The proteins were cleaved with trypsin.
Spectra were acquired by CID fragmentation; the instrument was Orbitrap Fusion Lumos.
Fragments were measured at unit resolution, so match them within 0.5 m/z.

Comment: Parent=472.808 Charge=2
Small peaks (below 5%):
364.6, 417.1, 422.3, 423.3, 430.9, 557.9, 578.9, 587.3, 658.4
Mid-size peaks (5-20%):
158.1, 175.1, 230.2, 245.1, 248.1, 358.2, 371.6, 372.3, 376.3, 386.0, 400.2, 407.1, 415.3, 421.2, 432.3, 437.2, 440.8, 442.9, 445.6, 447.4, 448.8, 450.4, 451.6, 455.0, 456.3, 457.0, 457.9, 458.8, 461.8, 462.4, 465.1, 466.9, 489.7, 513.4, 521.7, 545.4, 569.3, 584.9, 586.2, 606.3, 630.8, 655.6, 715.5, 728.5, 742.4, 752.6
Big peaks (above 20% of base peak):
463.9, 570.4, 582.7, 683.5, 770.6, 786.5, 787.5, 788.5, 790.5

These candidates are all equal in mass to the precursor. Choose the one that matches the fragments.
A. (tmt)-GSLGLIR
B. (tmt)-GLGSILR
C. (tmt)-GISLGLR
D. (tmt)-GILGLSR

D, (tmt)-GILGLSR.

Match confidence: secure
What each peak is:
y(1)-NH3+: 158.1
y(1)+: 175.1
y(2)-NH3+: 245.1
y(3)-NH3+: 358.2
a(2)+: 372.3
b(2)+: 400.2
y(4)-NH3+: 415.3
y(4)+: 432.3
precursor-H2O++: 463.9
b(3)+: 513.4
y(5)+: 545.4
b(4)+: 570.4
y(6)+: 658.4
b(5)+: 683.5
b(6)+: 770.6